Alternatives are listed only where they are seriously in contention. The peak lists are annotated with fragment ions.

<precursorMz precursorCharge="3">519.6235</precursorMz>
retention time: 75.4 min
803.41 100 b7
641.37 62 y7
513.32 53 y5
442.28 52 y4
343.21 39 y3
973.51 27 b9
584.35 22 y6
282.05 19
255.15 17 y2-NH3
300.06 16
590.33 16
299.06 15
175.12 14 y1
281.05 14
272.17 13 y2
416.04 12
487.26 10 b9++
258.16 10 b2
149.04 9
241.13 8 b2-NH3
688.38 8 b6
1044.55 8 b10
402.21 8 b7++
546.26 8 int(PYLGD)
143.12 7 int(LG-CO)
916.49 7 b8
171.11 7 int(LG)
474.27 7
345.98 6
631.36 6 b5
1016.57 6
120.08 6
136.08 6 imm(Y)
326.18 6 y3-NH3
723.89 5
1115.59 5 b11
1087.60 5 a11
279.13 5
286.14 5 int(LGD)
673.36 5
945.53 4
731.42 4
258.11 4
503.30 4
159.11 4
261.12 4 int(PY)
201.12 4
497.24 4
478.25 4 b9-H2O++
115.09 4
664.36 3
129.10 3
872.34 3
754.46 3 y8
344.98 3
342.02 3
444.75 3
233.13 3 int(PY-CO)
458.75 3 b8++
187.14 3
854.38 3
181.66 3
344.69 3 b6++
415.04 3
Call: TRPYLGDLGAAVAPR [99%]
Modified residues: none; Theoretical neutral mass: 1555.8471 Da; Mass error: +1.0 ppm; Intensity explained: 72%; From protein: L-asparaginase (ansA, P9WPX5); Location: 185-199; Organism: Mycobacterium tuberculosis; Measured neutral mass: 1555.849 Da; Stretches of unproven order: T1-R2, P3-L5

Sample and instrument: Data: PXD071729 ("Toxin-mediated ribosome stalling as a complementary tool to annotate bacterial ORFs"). Sample from Mycobacterium tuberculosis H37Rv. Cleavage enzyme: trypsin. Instrument of acquisition: Orbitrap Eclipse.